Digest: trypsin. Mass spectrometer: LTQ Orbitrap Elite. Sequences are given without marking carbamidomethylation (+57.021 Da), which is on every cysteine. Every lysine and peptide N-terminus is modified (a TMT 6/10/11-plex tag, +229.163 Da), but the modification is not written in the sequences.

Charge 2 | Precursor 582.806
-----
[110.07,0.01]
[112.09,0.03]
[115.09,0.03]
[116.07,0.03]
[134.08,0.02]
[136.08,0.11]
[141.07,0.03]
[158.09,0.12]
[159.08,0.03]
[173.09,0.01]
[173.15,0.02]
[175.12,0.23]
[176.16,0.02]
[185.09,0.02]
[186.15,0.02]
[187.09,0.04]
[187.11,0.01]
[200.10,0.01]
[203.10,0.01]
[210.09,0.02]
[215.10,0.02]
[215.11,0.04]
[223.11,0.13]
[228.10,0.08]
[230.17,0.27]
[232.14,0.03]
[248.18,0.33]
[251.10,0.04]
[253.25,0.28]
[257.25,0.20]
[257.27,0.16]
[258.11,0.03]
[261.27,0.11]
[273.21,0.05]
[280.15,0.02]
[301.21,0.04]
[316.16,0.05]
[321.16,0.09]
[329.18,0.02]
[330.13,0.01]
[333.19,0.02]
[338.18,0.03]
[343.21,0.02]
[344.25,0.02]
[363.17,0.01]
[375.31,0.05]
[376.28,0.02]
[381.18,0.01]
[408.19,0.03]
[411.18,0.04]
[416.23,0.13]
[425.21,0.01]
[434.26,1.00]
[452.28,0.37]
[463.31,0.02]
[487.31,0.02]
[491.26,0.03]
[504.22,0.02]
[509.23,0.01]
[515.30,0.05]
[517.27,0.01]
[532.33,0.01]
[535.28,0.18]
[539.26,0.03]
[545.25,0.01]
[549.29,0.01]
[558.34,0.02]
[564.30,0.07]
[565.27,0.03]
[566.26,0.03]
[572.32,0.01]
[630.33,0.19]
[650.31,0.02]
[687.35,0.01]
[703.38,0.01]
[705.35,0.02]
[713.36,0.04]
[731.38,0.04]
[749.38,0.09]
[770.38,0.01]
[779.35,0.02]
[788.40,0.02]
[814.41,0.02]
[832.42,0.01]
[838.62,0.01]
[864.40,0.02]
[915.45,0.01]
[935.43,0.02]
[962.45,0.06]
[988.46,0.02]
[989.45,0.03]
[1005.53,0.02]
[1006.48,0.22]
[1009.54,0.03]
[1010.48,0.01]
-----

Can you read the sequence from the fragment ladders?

The precursor m/z of 582.806 at charge 2+ translates to a neutral mass of 1163.597 Da.

y ladder, starting at 19.018 for water plus a proton, read from the C-terminus:
y1 175.12: +156.10 = R
y2 232.14: +57.02 = G
y3 333.19: +101.05 = T
y5 535.28: +202.09 = a gap that could be A + M, or T + T
y6 650.31: +115.03 = D
y7 749.38: +99.07 = V
y8 864.40: +115.02 = D
The gap from the last y ion to the whole peptide (MH+) is 300.20, which corresponds to A with the terminal +229.16

Here is the b series, read from the N-terminus and starting from a proton (1.007):
b1 301.21: +300.20 = A with the terminal +229.16
b2 416.23: +115.02 = D
b3 515.30: +99.07 = V
b4 630.33: +115.03 = D
b5 731.38: +101.05 = T
b6 832.42: +101.04 = T
Final b -> MH+ less water: 314.17 = an unresolved gap

For the matched peptide, ADVDTTTGR, the calculated mass is 1163.599 Da.

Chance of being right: 0.99
Marked peaks:
112.09: Imm-R-NH3
158.09: y1-NH3
175.12: y1
215.11: y2-NH3
230.17: intact tag
232.14: y2
273.21: a1
301.21: b1
316.16: y3-NH3
330.13: internal-DVD
333.19: y3
416.23: b2
487.31: a3
515.30: b3
517.27: y5-H2O
535.28: y5
630.33: b4
650.31: y6
703.38: a5
713.36: b5-H2O
731.38: b5
749.38: y7
814.41: b6-H2O
832.42: b6
864.40: y8
915.45: b7-H2O